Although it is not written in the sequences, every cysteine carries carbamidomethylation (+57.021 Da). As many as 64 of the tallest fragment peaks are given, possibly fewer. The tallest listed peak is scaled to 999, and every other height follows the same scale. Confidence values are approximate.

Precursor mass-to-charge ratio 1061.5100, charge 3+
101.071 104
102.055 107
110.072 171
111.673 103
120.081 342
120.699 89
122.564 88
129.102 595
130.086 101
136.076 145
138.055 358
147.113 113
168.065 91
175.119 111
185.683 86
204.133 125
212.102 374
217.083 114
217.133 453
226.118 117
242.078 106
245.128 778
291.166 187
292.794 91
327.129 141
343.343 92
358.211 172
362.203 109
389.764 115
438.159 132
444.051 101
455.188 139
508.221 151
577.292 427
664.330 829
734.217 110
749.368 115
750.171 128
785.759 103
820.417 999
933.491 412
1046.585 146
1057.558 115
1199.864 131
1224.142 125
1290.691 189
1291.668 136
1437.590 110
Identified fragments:
a(2)	101.071
immonium E	102.055
immonium H	110.072
immonium F	120.081
y(1)-H2O	129.102
y(1)-NH3	130.086
y(1)	147.113
y(2)	204.133
internal PN	212.102
internal SE	217.083
internal PF-CO	217.133
internal QP	226.118
internal PF	245.128
y(3)	291.166
internal PFL	358.211
y(4)	362.203
internal PNGGE	455.188
y(7)	577.292
y(8)	664.330
y(10)	820.417
y(11)	933.491
y(12)	1046.585
y(14)	1290.691
Candidates:
1) AGDSEQTLQNHQQPNGGEPFLIGVSGGTASGK as its M+1 isotope, 0.75
2) AGDSEQTLQNHQQPN[Deamidated]GGEPFLIGVSGGTASGK, 0.05

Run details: The sample was sourced from Homo sapiens. Sample details: strain: HUVEC (primary human umbilical vein endothelial cells); material: endothelial cells; treatment: interleukin 1-beta; extract: cytoplasmic fraction; method: Q Exactive, data-dependent acquisition, label-free. Proteins were subjected to digestion with trypsin. The peptide ions were fragmented by HCD.